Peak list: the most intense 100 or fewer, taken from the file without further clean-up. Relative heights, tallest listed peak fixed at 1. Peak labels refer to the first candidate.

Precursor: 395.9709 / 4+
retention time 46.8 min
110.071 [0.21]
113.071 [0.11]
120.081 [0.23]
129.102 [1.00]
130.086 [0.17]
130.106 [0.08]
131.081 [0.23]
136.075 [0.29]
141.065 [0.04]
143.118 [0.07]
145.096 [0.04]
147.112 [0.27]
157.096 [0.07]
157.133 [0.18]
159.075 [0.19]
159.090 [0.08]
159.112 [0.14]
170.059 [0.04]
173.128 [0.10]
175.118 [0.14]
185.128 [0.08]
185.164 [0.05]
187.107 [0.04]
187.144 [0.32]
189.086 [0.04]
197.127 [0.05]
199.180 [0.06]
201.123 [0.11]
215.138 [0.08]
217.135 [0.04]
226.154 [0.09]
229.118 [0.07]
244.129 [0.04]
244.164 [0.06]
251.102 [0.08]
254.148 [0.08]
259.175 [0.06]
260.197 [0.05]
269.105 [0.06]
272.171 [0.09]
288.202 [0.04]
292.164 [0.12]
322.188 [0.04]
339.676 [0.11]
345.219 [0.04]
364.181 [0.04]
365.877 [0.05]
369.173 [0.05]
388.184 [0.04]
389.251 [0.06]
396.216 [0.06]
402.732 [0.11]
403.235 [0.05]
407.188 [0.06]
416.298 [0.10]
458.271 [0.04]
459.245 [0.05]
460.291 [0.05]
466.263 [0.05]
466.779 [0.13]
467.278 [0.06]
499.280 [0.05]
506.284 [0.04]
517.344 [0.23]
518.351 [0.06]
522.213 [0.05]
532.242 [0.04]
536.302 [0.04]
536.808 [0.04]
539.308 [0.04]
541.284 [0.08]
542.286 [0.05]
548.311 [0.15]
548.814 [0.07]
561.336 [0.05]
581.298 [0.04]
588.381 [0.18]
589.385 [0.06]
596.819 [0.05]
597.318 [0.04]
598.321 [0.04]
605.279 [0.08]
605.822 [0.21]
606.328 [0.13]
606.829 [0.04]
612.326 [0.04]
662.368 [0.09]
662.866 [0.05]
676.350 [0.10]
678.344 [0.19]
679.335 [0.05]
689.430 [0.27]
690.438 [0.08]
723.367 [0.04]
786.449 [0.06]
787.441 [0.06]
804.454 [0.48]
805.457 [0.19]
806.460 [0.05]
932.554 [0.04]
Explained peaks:
ion	m/z
y1 +K	147.112
y3 +LR	416.298
y4 +T	517.344
y4^2+	259.175
y5 +A	588.381
y6 +T	689.430
y6^2+	345.219
y7 +D	804.454
y7^2+	402.732
y8 +K	932.554
y8^2+	466.779
y9^2+ +Y	548.311
y9^3+	365.877
y10^2+ +D	605.822
y11^2+ +I	662.368
b2 +VG	157.096
y1-17	130.086
y7-18	786.449
y8-17^2+	458.271
y9-18^2+	539.308
y10-18^2+	596.819
a2	129.102
internal GT-28	131.081
internal GT-18	141.065
internal GT	159.075
internal TI-28	187.144
internal TI-18	197.127
internal ID-28	201.123
internal TI	215.138
internal ID	229.118
internal KD	244.129
internal YK	292.164
internal DYK	407.188
imm. Y	136.075
a2 13C	130.106
y7^2+ 13C	403.235
y8^2+ 13C	467.278
y4 13C	518.351
y9^2+ 13C	548.814
y5 13C	589.385
y10-18^2+ 13C	597.318
y10^2+ 13C	606.328
y10^2+ 13C2	606.829
y11^2+ 13C	662.866
y6 13C	690.438
y7 13C	805.457
y7 13C2	806.460
Proposed peptides:
1. VGTIDYKDTATLRK | 0.99
PTMs: none
Cleavages seen: 11 of 13
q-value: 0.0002
Observed mass: 1579.854 Da
Order taken from the database: V1-G2, L12-R13

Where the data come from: The proteins underwent trypsin digestion. The mass spectrometer used was Q Exactive Plus, with HCD as the fragmentation method.